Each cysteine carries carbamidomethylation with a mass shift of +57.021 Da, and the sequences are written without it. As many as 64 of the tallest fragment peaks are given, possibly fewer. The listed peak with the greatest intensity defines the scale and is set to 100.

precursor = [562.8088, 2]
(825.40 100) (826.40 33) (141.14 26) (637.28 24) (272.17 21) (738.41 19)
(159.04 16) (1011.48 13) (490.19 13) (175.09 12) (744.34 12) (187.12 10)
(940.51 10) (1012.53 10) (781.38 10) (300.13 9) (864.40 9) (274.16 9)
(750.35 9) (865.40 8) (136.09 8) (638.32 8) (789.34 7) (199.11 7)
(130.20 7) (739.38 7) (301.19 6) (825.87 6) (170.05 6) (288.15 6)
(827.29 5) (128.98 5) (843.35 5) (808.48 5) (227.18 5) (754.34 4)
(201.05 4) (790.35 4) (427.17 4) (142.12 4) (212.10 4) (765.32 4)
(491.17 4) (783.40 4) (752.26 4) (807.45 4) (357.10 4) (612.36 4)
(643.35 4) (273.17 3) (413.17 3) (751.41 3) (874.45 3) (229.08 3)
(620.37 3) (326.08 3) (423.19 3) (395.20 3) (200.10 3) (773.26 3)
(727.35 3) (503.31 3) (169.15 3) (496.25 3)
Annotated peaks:
159.04  imm(W)
175.09  y1+
272.17  a2+
288.15  y2+
300.13  b2+
413.17  y7++
490.19  y4+
491.17  y4+ isotope
620.37  y5-NH3+
637.28  y5+
638.32  y5+ isotope
738.41  y6+
739.38  y6+ isotope
807.45  y7-H2O+
825.40  y7+
1011.48  y8+
1012.53  y8+ isotope
Candidate: IWSTFTTLR (prob. 0.99)
Precursor error: +0.4 ppm | Intensity explained: 48% | Bond coverage: 7 of 8 | Source protein: ATP-dependent dethiobiotin synthetase BioD (bioD, Q114H6) | Protein positions: 103-111 | Organism: Trichodesmium erythraeum | Neutral mass: 1123.603 Da | Stretches of unproven order: none

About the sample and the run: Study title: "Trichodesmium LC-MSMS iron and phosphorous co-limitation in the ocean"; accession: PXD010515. Sample organism: Trichodesmium erythraeum IMS101. Conditions of this sample: strain: IMS101. For digestion, trypsin was used. Instrument = Orbitrap Fusion. The fragment scans are low resolution (about ±0.5 m/z).